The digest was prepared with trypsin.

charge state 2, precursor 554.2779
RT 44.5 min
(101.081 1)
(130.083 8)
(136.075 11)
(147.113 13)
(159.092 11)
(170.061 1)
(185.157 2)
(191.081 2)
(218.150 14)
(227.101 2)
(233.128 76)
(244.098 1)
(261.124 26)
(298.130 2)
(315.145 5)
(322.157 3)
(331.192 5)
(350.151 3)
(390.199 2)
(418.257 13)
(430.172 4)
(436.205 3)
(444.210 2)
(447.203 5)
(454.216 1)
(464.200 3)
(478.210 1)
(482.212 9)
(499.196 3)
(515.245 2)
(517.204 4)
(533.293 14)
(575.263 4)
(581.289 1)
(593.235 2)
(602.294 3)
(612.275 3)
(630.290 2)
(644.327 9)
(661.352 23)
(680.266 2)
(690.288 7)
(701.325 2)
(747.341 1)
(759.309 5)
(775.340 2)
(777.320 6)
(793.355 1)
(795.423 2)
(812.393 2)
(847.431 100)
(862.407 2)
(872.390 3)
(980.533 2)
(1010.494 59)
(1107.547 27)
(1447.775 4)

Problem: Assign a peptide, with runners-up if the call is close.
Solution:
- PYWQDSIAK - 0.99

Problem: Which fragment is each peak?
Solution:
m/z 136.075: imm Y
m/z 147.113: y1
m/z 159.092: imm W
m/z 218.150: y2
m/z 233.128: a2
m/z 261.124: b2
m/z 315.145: int(WQ)
m/z 322.157: int(YW-CO)
m/z 350.151: int(YW)
m/z 430.172: int(WQD)
m/z 444.210: int(QDSI)
m/z 447.203: b3
m/z 478.210: int(YWQ)
m/z 517.204: int(WQDS)
m/z 533.293: y5
m/z 575.263: b4
m/z 593.235: int(YWQD)
m/z 644.327: y6-NH3
m/z 661.352: y6
m/z 690.288: b5
m/z 759.309: b6-H2O
m/z 777.320: b6
m/z 847.431: y7
m/z 872.390: b7-H2O
m/z 1010.494: y8
m/z 1107.547: precursor

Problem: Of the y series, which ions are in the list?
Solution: y1, y2, y5, y6, y7 and y8.

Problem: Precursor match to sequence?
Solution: The calculated m/z equals 554.2771; accordingly, the error equals +1.4 ppm.

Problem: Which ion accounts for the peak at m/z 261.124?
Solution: m/z 261.124 is due to b2, that is, the first 2 residues (PY), charge 1+.